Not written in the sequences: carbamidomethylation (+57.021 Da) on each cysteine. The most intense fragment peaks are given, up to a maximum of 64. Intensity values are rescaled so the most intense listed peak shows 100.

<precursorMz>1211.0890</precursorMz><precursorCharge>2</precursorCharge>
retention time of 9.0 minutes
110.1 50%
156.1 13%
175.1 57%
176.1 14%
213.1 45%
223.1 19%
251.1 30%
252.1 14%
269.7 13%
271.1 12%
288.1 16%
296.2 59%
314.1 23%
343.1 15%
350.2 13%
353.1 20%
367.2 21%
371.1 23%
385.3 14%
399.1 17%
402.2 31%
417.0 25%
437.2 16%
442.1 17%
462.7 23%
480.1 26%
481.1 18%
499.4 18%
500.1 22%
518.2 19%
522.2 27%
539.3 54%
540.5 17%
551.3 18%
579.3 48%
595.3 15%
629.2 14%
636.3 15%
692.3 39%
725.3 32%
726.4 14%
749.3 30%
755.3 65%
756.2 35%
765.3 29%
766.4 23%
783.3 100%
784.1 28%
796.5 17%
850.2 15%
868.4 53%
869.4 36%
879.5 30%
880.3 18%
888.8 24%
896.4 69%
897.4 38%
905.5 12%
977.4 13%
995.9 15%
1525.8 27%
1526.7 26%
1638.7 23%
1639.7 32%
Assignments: 175.1 [y1+ +R], 288.1 [y2+ +L], 402.2 [y3+ +N], 539.3 [y4+ +H], 725.3 [y6+ +SV], 796.5 [y7+ +A], 1525.8 [y13+], 1638.7 [y14+ +L], 417.0 [b4+], 518.2 [b5+ +T], 783.3 [b7+ +QH], 896.4 [b8+ +L], 271.1 [y2-NH3+], 522.2 [y4-NH3+], 399.1 [b4-H2O+], 500.1 [b5-H2O+], 629.2 [b6-NH3+], 765.3 [b7-H2O+], 977.4 [b9-H2O+], 755.3 [a7+], 868.4 [a8+], 879.5 [y15-H2O++ or b8-NH3+], 110.1 [imm(H)], 540.5 [y4+ M+1], 726.4 [y6+ M+1], 784.1 [b7+ M+1], 897.4 [b8+ M+1], 1526.7 [y13+ M+1]
Peptide candidates:
- FGPDTQHLVLNENCASVHNLR (prob. 0.99)
Chemical formula: C103H161N33O33S; Theoretical neutral mass: 2420.1655 Da; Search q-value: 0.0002; Observed mass: 2420.163 Da

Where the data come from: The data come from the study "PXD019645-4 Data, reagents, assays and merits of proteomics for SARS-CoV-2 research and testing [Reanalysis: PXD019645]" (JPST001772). The sample was digested using trypsin. Source instrument: Orbitrap Fusion Lumos. Fragment m/z values are accurate only to about 0.5.